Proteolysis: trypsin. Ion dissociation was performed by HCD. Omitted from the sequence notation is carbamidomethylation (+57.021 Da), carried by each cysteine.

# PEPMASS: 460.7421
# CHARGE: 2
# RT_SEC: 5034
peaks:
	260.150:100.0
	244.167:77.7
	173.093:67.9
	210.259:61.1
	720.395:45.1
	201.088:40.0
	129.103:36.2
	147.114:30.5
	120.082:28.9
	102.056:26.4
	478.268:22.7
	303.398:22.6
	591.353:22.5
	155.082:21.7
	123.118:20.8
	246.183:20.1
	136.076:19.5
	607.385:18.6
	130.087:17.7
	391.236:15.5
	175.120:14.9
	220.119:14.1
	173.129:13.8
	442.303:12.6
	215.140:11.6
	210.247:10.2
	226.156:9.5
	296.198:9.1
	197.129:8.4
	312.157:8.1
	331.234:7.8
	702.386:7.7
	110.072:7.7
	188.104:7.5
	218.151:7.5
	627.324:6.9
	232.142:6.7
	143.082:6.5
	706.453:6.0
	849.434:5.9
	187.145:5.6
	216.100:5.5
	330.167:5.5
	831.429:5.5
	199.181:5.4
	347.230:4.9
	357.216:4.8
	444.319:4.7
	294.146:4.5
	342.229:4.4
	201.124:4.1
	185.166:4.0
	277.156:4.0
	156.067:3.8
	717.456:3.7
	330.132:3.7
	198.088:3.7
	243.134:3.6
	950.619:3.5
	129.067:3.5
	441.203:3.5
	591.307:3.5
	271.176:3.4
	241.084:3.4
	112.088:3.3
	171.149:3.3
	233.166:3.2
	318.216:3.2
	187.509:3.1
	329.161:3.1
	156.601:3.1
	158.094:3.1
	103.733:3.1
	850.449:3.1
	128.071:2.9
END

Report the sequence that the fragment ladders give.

With m/z 460.7421 and charge 2+, the precursor has a neutral mass of 919.470 Da.

For the y series, read from the C-terminus and start from water plus a proton (19.018):
y1 147.114: +128.096 = K
y2 244.167: +97.053 = P
y3 391.236: +147.069 = F
y4 478.268: +87.032 = S
y5 591.353: +113.085 = L/I
y6 720.395: +129.042 = E
y7 849.434: +129.039 = E
What is left from the last y ion to MH+: 71.04 = A

b series from the N-terminal end, starting value H+ (1.007):
b2 201.088: +200.081 = a gap that may be A + E (this step gives no order)
b3 330.132: +129.044 = E

The peptide comes out as AEELSFPK, calculated mass 919.465 Da. Caveat: nothing in these steps tells L from I.

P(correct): 99%
Annotation: 147.114 [y1+] | 244.167 [y2+] | 391.236 [y3+] | 478.268 [y4+] | 591.353 [y5+] | 720.395 [y6+] | 849.434 [y7+] | 201.088 [b2+] | 330.132 [b3+] | 129.103 [y1-H2O+] | 130.087 [y1-NH3+] | 226.156 [y2-H2O+] | 702.386 [y6-H2O+] | 831.429 [y7-H2O+] | 173.093 [a2+] | 312.157 [ELS-H2O internal] | 330.167 [ELS internal] | 102.056 [imm. E] | 120.082 [imm. F]